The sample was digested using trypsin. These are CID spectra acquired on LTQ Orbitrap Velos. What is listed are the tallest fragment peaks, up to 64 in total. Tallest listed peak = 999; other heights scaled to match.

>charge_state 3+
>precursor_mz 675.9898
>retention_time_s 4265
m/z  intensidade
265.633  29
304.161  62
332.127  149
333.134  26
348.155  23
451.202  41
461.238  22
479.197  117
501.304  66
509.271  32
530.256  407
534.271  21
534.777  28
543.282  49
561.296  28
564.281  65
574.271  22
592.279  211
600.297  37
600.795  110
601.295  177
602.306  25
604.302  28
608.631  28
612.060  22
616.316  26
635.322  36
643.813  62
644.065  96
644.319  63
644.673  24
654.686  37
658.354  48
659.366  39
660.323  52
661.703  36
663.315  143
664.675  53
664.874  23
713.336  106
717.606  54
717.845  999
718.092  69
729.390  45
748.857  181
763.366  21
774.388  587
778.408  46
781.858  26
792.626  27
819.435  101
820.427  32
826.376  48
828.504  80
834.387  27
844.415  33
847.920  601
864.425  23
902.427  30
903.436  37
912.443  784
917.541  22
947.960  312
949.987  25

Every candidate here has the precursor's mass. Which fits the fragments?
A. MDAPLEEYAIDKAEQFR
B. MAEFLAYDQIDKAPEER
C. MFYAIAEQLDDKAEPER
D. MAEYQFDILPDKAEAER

Option B.

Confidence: very strong
Labelled peaks:
y4++: 265.633
y2: 304.161
b3: 332.127
int(AEF): 348.155
a4: 451.202
int(AEFL): 461.238
b4: 479.197
y4: 530.256
y9++: 543.282
a5: 564.281
b5-H2O: 574.271
b5: 592.279
y10++: 600.795
y5: 601.295
y15+++: 608.631
a6: 635.322
b6: 663.315
b12++: 713.336
y12++: 717.845
y6: 729.390
b13++: 748.857
y13++: 774.388
b7: 826.376
y7: 844.415
y14++: 847.920
y15-H2O++: 903.436
y15++: 912.443
y16++: 947.960